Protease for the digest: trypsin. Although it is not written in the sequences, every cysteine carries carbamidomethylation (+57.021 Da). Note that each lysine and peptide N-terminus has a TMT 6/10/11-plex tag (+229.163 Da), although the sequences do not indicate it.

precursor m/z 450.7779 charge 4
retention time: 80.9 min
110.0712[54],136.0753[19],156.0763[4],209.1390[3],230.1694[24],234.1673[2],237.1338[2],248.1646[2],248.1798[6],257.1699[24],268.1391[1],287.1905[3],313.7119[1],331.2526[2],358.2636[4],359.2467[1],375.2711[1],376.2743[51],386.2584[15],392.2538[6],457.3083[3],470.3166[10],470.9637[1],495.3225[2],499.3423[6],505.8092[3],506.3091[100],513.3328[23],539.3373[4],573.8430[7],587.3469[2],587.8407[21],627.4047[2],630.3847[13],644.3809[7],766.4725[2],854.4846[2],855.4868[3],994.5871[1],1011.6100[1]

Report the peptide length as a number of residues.
A total of 11 residues.

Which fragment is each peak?
506.31 (b7^2+), 110.07 (imm. H), 376.27 (y1), 257.17 (y2^2+), 230.17 (tag ion), 513.33 (y2), 587.84 (b8^2+), 136.08 (imm. Y), 386.26 (b2), 644.38 (b9^2+), 499.34 (b3), 392.25 (b5^2+), 358.26 (a2), 287.19 (b1), 587.35 (y7^2+), 766.47 (b5-NH3), 627.40 (b4), 495.32 (y2-H2O), 313.71 (y3^2+), 359.25 (y1-NH3), 994.59 (b7-NH3), 1011.61 (b7)

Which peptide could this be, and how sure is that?
GVIQRLDYLHK
Confidence: 0.99

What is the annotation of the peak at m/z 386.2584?
m/z 386.2584 = b2; the first 2 residues (GV), charge 1+.